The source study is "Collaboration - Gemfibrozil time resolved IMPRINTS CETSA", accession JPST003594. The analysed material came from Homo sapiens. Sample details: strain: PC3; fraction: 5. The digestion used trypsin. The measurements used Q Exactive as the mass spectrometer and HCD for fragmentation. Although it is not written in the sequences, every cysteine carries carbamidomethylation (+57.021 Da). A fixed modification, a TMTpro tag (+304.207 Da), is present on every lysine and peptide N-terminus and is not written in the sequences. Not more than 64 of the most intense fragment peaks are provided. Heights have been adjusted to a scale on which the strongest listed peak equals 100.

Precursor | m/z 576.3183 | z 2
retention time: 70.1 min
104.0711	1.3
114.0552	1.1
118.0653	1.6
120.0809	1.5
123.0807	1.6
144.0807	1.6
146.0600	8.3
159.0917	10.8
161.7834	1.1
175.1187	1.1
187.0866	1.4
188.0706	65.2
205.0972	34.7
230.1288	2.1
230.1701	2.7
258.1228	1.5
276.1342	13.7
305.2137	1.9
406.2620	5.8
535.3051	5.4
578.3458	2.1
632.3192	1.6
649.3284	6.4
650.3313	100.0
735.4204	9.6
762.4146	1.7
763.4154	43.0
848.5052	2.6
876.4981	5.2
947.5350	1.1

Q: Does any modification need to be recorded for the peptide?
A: No, nothing to report.

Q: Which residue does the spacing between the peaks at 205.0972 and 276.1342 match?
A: The spacing of 71.0370 matches alanine (A), whose residue mass is 71.0371.

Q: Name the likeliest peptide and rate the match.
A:
  TEDLIAW (confidence 99%)

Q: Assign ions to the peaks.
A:
y1	205.10
y2	276.13
b1	406.26
b2	535.31
b3	650.33
b4	763.42
b5	876.50
b6	947.54
y1-H2O	187.09
y2-H2O	258.12
b3-H2O	632.32
a4	735.42
a5	848.51
imm W	159.09
whole tag	305.21